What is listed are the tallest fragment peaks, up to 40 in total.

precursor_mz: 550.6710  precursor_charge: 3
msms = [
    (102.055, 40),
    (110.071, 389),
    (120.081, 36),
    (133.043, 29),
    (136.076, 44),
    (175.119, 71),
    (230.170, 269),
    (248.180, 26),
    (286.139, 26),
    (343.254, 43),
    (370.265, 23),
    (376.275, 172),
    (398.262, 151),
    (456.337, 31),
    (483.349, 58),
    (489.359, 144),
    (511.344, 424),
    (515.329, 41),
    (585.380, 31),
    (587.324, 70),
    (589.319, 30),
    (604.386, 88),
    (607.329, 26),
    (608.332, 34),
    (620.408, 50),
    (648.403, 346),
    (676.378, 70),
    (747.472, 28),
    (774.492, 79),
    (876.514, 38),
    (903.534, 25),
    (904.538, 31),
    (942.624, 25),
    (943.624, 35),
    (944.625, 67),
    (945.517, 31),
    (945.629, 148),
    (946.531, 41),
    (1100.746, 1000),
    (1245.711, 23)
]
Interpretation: (tmt)-PAIHVEGLDIK(tmt) - 99%
PTMs: a TMT 6/10/11-plex tag on the N-terminus and a TMT 6/10/11-plex tag on K11
Formula: C70[13C]8H130N16[15N]2O20
Calculated monoisotopic mass: 1648.9918 Da
Mass error: -0.4 ppm
Intensity explained: 54%
Bonds covered: 8 of 10
Source protein: Neuroblast differentiation-associated protein AHNAK (AHNAK, Q09666)
Taxon: Homo sapiens
Measured neutral mass: 1648.991 Da
Peak assignments:
  511.344 b3
  110.071 immonium H
  648.403 b4
  230.170 cleaved tag
  376.275 y1
  398.262 b2
  489.359 y2
  604.386 y3
  774.492 y5
  483.349 a3
  620.408 a4
  102.055 immonium E
  876.514 b6
  747.472 b5
  286.139 internal VEG
  903.534 y6
  370.265 a2

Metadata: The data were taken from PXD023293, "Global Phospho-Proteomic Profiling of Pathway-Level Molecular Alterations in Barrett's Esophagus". Sample species: Homo sapiens. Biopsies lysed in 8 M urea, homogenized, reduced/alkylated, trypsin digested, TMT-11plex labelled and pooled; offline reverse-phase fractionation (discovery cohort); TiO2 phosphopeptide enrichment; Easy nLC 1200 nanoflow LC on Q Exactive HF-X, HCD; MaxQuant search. The sample: material: esophageal biopsy; multiplexed: Barrett's esophagus, paired adjacent normal and non-Barrett's control biopsies. enzyme=trypsin. What were the spectra measured on? Q Exactive HF-X. Fragment peaks have been charge-reduced to 1+ wherever their charge could be determined.